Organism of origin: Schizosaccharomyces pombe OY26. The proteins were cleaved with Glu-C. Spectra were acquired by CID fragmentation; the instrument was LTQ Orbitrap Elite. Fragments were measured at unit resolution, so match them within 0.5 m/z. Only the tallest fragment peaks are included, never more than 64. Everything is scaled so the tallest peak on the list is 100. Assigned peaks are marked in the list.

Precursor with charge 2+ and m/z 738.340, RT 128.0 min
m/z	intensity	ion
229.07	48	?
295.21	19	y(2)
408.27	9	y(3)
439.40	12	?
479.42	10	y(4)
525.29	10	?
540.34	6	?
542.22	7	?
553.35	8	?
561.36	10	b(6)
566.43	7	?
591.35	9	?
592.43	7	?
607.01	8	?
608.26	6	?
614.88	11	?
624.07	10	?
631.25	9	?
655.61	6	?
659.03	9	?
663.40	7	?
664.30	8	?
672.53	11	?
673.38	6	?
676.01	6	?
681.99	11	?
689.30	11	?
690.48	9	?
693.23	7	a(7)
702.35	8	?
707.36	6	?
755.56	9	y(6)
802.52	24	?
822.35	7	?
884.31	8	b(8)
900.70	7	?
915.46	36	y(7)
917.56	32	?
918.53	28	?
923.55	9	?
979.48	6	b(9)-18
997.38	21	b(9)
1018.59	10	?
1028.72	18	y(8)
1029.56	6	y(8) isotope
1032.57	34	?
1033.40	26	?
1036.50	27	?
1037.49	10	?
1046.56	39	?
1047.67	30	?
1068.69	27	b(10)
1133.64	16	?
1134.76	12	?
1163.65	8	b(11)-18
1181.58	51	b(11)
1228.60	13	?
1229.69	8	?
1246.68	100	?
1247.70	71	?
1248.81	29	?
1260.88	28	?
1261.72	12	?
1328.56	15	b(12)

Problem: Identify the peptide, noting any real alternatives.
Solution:
* STSGDIC[+57.0215]YLALFE (confidence 99%)

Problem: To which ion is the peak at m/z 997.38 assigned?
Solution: Peak m/z 997.38 -> b(9): the first 9 residues (STSGDICYL), charge 1+.

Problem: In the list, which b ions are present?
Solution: b6, b8, b9, b10, b11 and b12.

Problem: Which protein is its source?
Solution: Aspartic proteinase sxa1 (sxa1, P32834), residues 392 to 404.